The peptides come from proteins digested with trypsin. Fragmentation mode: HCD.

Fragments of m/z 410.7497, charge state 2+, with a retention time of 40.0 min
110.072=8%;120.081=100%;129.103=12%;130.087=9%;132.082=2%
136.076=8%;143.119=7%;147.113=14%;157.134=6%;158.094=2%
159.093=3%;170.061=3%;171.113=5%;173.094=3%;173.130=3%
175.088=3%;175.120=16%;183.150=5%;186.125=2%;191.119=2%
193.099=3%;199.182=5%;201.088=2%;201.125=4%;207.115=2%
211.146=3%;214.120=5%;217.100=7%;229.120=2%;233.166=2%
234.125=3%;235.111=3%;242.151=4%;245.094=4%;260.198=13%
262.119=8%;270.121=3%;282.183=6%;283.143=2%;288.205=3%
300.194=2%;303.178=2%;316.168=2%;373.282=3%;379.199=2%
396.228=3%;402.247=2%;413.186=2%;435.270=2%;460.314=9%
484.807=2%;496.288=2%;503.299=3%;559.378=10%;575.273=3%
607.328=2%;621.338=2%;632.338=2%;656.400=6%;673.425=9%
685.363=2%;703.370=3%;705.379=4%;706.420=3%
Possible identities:
1. FNVSLLK, 0.99
Molecular formula: C39H65N9O10 | Calculated monoisotopic mass: 819.4854 Da | Intensity explained: 59% | Bonds covered: 6 of 6 | Precursor neutral mass: 819.485 Da | Order taken from the database: none
Assignments:
110.072=8% [unknown];120.081=100% [imm. F];129.103=12% [y1-H2O+];130.087=9% [y1-NH3+];132.082=2% [unknown]
136.076=8% [unknown];143.119=7% [unknown];147.113=14% [y1+];157.134=6% [unknown];158.094=2% [unknown]
159.093=3% [unknown];170.061=3% [unknown];171.113=5% [unknown];173.094=3% [unknown];173.130=3% [int SL-CO]
175.088=3% [unknown];175.120=16% [unknown];183.150=5% [unknown];186.125=2% [int NV-CO];191.119=2% [unknown]
193.099=3% [unknown];199.182=5% [unknown];201.088=2% [unknown];201.125=4% [int SL];207.115=2% [unknown]
211.146=3% [unknown];214.120=5% [int NV];217.100=7% [unknown];229.120=2% [unknown];233.166=2% [unknown]
234.125=3% [a2+];235.111=3% [unknown];242.151=4% [unknown];245.094=4% [b2-NH3+];260.198=13% [y2+]
262.119=8% [b2+];270.121=3% [unknown];282.183=6% [int VSL-H2O];283.143=2% [unknown];288.205=3% [unknown]
300.194=2% [int VSL];303.178=2% [unknown];316.168=2% [unknown];373.282=3% [y3+];379.199=2% [unknown]
396.228=3% [unknown];402.247=2% [unknown];413.186=2% [unknown];435.270=2% [unknown];460.314=9% [y4+]
484.807=2% [unknown];496.288=2% [unknown];503.299=3% [unknown];559.378=10% [y5+];575.273=3% [unknown]
607.328=2% [unknown];621.338=2% [unknown];632.338=2% [unknown];656.400=6% [y6-NH3+];673.425=9% [y6+]
685.363=2% [unknown];703.370=3% [unknown];705.379=4% [unknown];706.420=3% [unknown]